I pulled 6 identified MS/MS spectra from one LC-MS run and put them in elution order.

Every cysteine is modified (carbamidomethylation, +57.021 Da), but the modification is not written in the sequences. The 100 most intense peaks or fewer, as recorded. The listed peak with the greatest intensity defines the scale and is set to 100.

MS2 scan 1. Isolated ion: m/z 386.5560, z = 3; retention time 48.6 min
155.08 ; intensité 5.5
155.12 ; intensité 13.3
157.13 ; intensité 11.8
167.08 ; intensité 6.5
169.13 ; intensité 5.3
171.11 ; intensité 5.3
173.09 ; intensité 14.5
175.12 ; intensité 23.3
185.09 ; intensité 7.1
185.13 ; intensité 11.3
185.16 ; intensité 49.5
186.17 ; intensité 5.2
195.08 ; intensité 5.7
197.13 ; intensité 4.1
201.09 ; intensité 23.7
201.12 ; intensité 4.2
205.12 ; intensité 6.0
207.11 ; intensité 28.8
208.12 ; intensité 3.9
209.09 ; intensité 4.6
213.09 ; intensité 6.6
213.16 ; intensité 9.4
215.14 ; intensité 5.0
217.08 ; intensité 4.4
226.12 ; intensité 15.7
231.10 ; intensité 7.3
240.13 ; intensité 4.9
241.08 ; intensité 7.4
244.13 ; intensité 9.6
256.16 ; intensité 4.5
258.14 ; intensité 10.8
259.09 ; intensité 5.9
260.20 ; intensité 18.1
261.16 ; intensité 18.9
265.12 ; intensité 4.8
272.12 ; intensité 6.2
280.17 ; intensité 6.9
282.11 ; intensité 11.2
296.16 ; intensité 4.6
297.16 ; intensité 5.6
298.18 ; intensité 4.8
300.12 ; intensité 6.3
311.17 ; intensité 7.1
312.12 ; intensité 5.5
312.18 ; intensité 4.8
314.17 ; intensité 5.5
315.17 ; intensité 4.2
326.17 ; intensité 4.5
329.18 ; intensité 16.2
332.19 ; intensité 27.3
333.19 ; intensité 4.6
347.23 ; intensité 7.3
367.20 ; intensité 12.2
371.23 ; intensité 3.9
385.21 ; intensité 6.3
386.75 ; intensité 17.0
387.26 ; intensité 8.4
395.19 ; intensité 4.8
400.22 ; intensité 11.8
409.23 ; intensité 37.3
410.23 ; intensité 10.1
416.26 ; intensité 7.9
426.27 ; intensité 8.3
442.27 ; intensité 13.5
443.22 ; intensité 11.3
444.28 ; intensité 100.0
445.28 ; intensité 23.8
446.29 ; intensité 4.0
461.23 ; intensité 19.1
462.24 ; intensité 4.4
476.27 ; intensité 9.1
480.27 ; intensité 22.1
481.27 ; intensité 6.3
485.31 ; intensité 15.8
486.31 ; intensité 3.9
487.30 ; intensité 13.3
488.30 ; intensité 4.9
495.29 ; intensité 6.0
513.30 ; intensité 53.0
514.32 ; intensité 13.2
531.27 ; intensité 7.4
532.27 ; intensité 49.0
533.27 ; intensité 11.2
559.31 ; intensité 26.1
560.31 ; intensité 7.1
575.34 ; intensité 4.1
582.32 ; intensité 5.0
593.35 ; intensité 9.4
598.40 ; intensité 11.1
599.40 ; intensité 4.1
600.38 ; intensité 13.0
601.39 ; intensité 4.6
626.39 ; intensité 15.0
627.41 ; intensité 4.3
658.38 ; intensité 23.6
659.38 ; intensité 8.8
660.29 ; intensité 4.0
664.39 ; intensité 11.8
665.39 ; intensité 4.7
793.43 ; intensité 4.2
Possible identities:
1. KEALAIAEANK (prob. 99%)
Molecular formula: C50H88N14O17 | Calculated monoisotopic mass: 1156.6452 Da | Organism: Ruegeria pomeroyi | Precursor neutral mass: 1156.646 Da
Marked peaks:
240.13: b(2)-H2O+
244.13: y(2)-NH3+
256.16: internal ALA
258.14: b(2)+
261.16: y(2)+
272.12: internal AEA
296.16: internal EAL-H2O
311.17: b(3)-H2O+
314.17: internal EAL
315.17: y(3)-NH3+
329.18: b(3)+
332.19: y(3)+
333.19: y(3)+ 13C
385.21: internal EALA
442.27: b(4)+
443.22: y(4)-H2O+
461.23: y(4)+
462.24: y(4)+ 13C
485.31: a(5)+
486.31: a(5)+ 13C
495.29: b(5)-H2O+
513.30: b(5)+
532.27: y(5)+
533.27: y(5)+ 13C
626.39: b(6)+

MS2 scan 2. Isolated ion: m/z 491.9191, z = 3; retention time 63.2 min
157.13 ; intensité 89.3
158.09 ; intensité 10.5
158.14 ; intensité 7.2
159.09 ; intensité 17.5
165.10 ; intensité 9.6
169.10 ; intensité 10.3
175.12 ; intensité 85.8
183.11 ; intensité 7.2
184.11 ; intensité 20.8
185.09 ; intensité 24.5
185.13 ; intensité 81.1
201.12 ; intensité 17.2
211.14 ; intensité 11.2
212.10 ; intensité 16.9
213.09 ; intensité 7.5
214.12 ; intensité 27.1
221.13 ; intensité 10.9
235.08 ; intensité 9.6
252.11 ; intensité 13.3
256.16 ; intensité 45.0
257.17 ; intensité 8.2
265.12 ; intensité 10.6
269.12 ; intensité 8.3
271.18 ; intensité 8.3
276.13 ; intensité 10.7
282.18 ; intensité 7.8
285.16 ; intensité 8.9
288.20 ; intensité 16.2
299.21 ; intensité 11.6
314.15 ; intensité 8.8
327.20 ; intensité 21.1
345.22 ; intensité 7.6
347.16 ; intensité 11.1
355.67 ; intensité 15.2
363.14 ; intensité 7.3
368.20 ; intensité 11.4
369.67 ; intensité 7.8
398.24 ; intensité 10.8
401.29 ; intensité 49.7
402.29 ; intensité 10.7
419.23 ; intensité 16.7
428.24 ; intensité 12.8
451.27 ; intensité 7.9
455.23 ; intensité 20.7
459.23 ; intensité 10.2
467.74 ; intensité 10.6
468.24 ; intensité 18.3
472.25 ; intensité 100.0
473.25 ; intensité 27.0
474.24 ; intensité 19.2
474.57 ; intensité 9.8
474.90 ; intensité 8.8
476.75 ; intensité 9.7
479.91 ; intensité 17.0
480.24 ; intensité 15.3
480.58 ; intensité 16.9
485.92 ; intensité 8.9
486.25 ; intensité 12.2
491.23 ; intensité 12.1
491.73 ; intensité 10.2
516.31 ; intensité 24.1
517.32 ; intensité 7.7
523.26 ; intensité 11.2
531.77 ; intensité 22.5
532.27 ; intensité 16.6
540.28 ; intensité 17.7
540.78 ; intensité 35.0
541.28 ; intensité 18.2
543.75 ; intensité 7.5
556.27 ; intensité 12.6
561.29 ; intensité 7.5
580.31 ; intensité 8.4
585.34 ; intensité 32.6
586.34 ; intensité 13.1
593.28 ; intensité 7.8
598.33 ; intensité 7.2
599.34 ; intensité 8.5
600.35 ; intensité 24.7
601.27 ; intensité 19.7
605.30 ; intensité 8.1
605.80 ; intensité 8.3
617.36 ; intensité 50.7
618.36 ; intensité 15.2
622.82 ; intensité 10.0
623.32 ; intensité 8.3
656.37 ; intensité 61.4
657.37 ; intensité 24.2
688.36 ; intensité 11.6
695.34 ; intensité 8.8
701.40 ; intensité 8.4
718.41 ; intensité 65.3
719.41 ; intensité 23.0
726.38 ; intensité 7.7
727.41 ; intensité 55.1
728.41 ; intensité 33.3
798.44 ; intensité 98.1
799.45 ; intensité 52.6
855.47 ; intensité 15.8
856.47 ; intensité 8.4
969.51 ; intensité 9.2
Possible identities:
1. QTFQNHTTDLIR (prob. 99%)
Molecular formula: C63H100N20O21 | Calculated monoisotopic mass: 1472.7372 Da | Organism: Ruegeria pomeroyi | Precursor neutral mass: 1472.735 Da
Marked peaks:
158.09: y(1)-NH3+
175.12: y(1)+
212.10: b(2)-H2O+
213.09: b(2)-NH3+
271.18: y(2)-NH3+
288.20: y(2)+
369.67: b(6)-H2O++
401.29: y(3)+
402.29: y(3)+ 13C
419.23: y(7)-H2O++
428.24: y(7)++
476.75: y(8)-NH3++
485.92: p-H2O+++
486.25: p-NH3+++
516.31: y(4)+
517.32: y(4)+ 13C
540.28: y(9)-H2O++
540.78: y(9)-NH3++
541.28: y(9)-NH3++ 13C
601.27: b(5)-H2O+
617.36: y(5)+
618.36: y(5)+ 13C
622.82: y(10)++
623.32: y(10)++ 13C
718.41: y(6)+
719.41: y(6)+ 13C
855.47: y(7)+
856.47: y(7)+ 13C
969.51: y(8)+
Likely also present: ALAAALPAER/2 at m/z 491.79, with b(2)+ 185.13, b(3)+ 256.16, b(4)+ 327.20, b(5)+ 398.24, y(4)+ 472.25, y(5)+ 585.34, y(6)+ 656.37, y(7)+ 727.41, y(8)+ 798.44

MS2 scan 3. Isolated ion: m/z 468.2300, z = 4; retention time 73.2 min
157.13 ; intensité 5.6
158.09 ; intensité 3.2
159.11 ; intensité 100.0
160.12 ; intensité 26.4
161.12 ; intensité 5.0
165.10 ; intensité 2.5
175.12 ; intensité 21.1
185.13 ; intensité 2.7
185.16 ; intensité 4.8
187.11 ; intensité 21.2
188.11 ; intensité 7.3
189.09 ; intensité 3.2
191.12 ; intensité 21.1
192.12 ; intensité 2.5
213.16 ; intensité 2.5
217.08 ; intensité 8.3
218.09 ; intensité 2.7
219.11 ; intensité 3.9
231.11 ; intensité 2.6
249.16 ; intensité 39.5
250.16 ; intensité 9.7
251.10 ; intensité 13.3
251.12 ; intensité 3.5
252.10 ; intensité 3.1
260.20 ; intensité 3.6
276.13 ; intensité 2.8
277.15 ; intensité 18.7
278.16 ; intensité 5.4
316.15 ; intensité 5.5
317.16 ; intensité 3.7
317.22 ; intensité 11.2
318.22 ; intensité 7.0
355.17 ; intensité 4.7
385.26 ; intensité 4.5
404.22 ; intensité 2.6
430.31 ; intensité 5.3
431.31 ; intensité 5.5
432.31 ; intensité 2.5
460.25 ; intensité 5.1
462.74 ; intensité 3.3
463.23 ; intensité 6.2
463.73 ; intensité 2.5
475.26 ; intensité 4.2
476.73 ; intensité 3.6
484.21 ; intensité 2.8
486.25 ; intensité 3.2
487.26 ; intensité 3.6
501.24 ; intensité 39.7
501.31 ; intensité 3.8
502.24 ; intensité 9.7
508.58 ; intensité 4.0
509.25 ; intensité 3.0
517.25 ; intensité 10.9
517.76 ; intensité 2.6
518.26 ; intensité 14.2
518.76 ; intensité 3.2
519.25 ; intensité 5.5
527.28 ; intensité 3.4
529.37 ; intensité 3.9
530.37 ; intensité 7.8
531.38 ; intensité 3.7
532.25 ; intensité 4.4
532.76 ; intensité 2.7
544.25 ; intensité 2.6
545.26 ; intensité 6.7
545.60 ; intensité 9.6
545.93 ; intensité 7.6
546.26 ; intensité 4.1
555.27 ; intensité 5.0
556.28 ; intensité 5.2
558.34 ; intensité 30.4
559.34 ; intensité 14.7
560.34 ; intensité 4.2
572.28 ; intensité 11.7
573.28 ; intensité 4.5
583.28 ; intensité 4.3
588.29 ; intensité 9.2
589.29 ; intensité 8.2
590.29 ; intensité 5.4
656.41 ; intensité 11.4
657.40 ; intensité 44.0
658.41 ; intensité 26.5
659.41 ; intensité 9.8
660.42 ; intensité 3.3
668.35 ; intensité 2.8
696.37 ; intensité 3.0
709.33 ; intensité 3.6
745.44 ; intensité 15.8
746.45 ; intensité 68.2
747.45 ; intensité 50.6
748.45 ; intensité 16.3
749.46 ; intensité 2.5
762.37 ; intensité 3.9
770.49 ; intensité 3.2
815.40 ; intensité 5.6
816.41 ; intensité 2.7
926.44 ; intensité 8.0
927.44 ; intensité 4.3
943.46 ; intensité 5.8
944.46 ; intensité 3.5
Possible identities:
1. AFQFERPLGDHAPNDR (prob. 90%)
Molecular formula: C82H120N26O25 | Calculated monoisotopic mass: 1868.8918 Da | Organism: Ruegeria pomeroyi | Precursor neutral mass: 1868.891 Da
Marked peaks:
158.09: y(1)-NH3+
175.12: y(1)+
191.12: a(2)+
192.12: a(2)+ 13C
219.11: b(2)+
251.12: y(4)++
355.17: y(6)++
484.21: y(4)-NH3+
486.25: b(8)-H2O++
501.24: y(4)+
502.24: y(4)+ 13C
508.58: y(13)+++
572.28: y(5)+
573.28: y(5)+ 13C
709.33: y(6)+
762.37: y(13)++

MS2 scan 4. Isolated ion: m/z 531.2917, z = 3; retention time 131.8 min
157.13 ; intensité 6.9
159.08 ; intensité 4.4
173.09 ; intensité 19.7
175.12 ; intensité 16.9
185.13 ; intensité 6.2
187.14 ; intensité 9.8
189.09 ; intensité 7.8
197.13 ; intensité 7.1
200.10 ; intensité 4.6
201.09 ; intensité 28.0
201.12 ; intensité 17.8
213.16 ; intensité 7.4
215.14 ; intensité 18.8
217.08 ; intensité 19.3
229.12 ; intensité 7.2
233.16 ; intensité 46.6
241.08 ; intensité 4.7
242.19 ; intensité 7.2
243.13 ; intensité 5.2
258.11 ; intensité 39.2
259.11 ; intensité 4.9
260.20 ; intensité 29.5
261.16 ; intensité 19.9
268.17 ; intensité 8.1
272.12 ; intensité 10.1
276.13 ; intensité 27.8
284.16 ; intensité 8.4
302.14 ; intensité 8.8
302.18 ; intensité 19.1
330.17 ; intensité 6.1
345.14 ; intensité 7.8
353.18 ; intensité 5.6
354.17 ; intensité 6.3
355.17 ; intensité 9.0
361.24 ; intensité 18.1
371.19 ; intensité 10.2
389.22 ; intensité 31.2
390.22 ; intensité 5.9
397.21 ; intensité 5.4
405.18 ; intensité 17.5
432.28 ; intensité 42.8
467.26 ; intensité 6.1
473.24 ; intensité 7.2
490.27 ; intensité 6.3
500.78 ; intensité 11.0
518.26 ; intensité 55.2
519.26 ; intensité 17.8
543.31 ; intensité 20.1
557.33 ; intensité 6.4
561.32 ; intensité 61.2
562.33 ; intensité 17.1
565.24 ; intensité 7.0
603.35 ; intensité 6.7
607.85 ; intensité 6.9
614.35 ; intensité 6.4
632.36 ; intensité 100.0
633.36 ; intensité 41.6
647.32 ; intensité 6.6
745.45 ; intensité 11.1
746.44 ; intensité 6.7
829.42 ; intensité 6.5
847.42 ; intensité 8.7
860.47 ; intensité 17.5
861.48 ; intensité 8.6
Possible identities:
1. LFQEITDLAEATLK (prob. 99%)
Molecular formula: C72H118N16O24 | Calculated monoisotopic mass: 1590.8505 Da | Organism: Ruegeria pomeroyi | Precursor neutral mass: 1590.853 Da
Marked peaks:
157.13: internal LA-CO
173.09: internal AT
185.13: internal LA
187.14: internal IT-CO
189.09: internal TD-CO
197.13: internal IT-H2O
201.09: internal AE
201.12: internal DL-CO
215.14: internal IT
217.08: internal TD
229.12: internal DL
233.16: a(2)+
242.19: y(2)-H2O+
243.13: internal EI
258.11: internal QE
259.11: internal QE 13C
260.20: y(2)+
261.16: b(2)+
272.12: internal AEA
276.13: internal FQ
302.14: internal EAT
330.17: internal ITD
353.18: internal QEI-H2O
361.24: y(3)+
371.19: internal QEI
389.22: b(3)+
390.22: b(3)+ 13C
405.18: internal FQE
432.28: y(4)+
490.27: a(4)+
518.26: b(4)+
519.26: b(4)+ 13C
543.31: y(5)-H2O+
561.32: y(5)+
562.33: y(5)+ 13C
614.35: y(6)-H2O+
632.36: y(6)+
633.36: y(6)+ 13C
745.45: y(7)+
829.42: b(7)-H2O+
847.42: b(7)+
860.47: y(8)+
861.48: y(8)+ 13C

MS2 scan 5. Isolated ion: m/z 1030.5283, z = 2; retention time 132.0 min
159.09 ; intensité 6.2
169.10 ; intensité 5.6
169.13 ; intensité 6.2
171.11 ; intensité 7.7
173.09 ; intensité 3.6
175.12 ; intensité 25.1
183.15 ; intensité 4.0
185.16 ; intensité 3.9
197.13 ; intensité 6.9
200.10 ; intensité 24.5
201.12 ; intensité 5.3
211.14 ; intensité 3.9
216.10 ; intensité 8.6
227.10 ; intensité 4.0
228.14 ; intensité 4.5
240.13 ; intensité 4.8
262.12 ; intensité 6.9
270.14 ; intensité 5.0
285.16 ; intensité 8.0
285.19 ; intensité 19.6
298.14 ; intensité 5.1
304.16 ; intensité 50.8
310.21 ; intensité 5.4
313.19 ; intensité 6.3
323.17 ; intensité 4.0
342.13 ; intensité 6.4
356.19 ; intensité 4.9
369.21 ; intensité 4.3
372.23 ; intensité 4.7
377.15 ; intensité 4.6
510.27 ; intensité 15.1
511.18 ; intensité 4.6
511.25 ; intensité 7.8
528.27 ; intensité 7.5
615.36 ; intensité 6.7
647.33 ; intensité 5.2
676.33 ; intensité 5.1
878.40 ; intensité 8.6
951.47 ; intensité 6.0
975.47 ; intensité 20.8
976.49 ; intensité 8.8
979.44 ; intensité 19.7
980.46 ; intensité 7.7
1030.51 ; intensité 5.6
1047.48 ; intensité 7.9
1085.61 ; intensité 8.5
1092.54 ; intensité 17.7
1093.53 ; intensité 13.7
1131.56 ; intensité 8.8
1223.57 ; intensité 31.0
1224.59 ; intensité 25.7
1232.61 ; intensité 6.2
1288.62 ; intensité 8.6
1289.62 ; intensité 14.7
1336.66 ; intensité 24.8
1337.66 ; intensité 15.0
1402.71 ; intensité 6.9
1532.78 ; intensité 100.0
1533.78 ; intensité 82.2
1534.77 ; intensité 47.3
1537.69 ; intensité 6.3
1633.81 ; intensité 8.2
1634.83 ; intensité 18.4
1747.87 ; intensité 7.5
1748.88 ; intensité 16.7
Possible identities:
1. AAGLNTPVIMLTAMSAVDER (prob. 99%)
Molecular formula: C87H150N24O29S2 | Calculated monoisotopic mass: 2059.0442 Da | Organism: Ruegeria pomeroyi | Precursor neutral mass: 2059.042 Da
Marked peaks:
169.13: internal PV-CO
171.11: internal GL
173.09: internal TA
175.12: y(1)+
197.13: internal PV
200.10: b(3)+
216.10: internal NT
228.14: internal LN
285.16: internal GLN
285.19: a(4)+
304.16: y(2)+
310.21: internal PVI
313.19: b(4)+
356.19: internal AGLN
510.27: b(6)-H2O+
511.25: b(6)-NH3+
528.27: b(6)+
676.33: y(6)+
878.40: y(8)+
979.44: y(9)+
1092.54: y(10)+
1223.57: y(11)+
1224.59: y(11)+ 13C
1336.66: y(12)+
1337.66: y(12)+ 13C
1532.78: y(14)+
1533.78: y(14)+ 13C
1633.81: y(15)+
1747.87: y(16)+

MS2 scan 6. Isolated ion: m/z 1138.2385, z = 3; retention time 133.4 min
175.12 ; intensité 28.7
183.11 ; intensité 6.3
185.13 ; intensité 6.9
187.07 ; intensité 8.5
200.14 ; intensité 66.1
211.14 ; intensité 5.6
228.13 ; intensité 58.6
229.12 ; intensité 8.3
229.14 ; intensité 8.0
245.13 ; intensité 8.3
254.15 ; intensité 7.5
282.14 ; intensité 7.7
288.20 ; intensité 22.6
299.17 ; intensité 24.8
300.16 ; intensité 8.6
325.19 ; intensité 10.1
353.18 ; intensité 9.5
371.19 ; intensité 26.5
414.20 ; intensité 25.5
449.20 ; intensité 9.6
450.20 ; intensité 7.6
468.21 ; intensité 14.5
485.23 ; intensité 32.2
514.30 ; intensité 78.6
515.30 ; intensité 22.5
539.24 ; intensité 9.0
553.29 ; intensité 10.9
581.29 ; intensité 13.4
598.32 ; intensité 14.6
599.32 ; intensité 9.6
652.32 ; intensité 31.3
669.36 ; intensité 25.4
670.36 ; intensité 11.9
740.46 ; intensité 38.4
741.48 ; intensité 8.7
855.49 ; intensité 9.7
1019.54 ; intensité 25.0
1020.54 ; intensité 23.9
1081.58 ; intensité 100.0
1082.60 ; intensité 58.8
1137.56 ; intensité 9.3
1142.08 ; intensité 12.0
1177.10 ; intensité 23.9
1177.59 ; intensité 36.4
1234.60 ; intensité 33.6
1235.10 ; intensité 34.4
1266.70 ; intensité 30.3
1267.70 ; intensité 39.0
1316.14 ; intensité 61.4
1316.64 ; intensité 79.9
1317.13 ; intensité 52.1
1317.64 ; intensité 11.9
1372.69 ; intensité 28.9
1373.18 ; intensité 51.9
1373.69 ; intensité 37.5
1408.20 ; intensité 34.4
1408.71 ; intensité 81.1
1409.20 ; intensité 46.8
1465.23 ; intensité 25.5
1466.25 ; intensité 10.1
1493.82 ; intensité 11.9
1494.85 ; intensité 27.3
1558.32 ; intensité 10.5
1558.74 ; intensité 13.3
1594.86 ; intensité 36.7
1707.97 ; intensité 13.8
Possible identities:
1. NLADALAIYDAEDQSDLTGGIGKPEDLLPELR (prob. 99%)
Molecular formula: C148H238N38O54 | Calculated monoisotopic mass: 3411.7046 Da | Organism: Ruegeria pomeroyi | Precursor neutral mass: 3411.694 Da
Marked peaks:
175.12: y(1)+
185.13: internal LA
187.07: internal AD
200.14: a(2)+
211.14: internal LP
228.13: b(2)+
229.12: internal DL
229.14: b(2)+ 13C
282.14: b(3)-NH3+
288.20: y(2)+
299.17: b(3)+
300.16: internal LAD
371.19: internal LADA
414.20: b(4)+
468.21: b(5)-NH3+
485.23: b(5)+
514.30: y(4)+
515.30: y(4)+ 13C
581.29: b(6)-NH3+
598.32: b(6)+
599.32: b(6)+ 13C
652.32: b(7)-NH3+
669.36: b(7)+
670.36: b(7)+ 13C
740.46: y(6)+
855.49: y(7)+
1019.54: y(19)++
1081.58: y(9)+
1177.10: y(22)++
1177.59: y(22)++ 13C
1234.60: y(23)++
1235.10: y(23)++ 13C
1266.70: y(11)+
1267.70: y(11)+ 13C
1316.14: y(24)++
1316.64: y(24)++ 13C
1317.13: y(24)++ 13C2
1317.64: y(24)++ 13C3
1372.69: y(25)++
1373.18: y(25)++ 13C
1408.20: y(26)++
1408.71: y(26)++ 13C
1409.20: y(26)++ 13C2
1493.82: y(14)+
1594.86: y(15)+
1707.97: y(16)+

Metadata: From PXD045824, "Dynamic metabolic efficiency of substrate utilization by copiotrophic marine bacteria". Species listed for the study: Alteromonas macleodii and Ruegeria pomeroyi DSS-3. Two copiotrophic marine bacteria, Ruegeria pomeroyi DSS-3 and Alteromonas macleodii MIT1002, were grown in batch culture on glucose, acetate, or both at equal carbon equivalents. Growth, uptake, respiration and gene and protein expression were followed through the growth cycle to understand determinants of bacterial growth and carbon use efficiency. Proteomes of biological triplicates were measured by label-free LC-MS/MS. Conditions of this sample: strain: DSS-3; material: cells; medium: acetate. Peptides were produced with trypsin as the protease. MS used: Orbitrap Fusion.